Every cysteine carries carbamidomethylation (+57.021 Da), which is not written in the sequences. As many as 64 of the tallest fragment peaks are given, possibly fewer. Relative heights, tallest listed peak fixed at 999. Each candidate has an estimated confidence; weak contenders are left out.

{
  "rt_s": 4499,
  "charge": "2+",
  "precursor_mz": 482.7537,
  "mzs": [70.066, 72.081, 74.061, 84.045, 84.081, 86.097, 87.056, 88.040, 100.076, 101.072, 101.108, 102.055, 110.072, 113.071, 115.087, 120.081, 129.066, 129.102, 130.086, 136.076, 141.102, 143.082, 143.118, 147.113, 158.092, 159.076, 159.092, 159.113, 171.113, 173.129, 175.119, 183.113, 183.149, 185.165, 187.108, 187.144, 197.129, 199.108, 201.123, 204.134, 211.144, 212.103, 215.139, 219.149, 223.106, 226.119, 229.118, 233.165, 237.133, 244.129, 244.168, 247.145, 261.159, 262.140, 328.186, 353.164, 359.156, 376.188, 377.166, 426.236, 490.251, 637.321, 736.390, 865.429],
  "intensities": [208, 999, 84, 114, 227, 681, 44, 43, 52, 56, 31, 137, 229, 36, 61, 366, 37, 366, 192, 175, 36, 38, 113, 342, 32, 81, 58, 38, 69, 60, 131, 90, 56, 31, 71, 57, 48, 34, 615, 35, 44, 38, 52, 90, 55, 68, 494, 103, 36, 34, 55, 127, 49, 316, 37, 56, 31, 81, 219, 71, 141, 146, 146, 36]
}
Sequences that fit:
- VEVFIDDK 99%
Molecular formula: C44H69N9O15 | Calculated mass: 963.4913 Da | Mass error: +1.6 ppm | Matched intensity: 71% | Bond coverage: 7 of 7 | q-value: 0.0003 | From protein: NADH-ubiquinone oxidoreductase 75 kDa subunit, mitochondrial (nuo-5, Q9N4Y8) | Order taken from the database: none
Labelled peaks: 72.081 -> Imm-V, 84.045 -> Imm-E-18, 84.081 -> Imm-K-17, 86.097 -> Imm-L/I, 88.040 -> Imm-D, 101.108 -> Imm-K, 102.055 -> Imm-E, 120.081 -> Imm-F, 129.102 -> y1-18, 130.086 -> y1-17, 147.113 -> y1, 201.123 -> a2, 219.149 -> internal-VF-28, 229.118 -> b2, 233.165 -> internal-FI-28, 244.129 -> y2-18, 247.145 -> internal-VF, 261.159 -> internal-FI, 262.140 -> y2, 328.186 -> b3, 359.156 -> y3-18, 376.188 -> internal-EVF, 377.166 -> y3, 490.251 -> y4, 637.321 -> y5, 736.390 -> y6, 865.429 -> y7

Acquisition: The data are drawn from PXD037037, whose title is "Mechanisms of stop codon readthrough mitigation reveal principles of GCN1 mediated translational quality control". Species listed for the study: Caenorhabditis elegans and Homo sapiens. Proteins were proteolysed with trypsin. Fragment spectra were generated by HCD and measured on Q Exactive HF.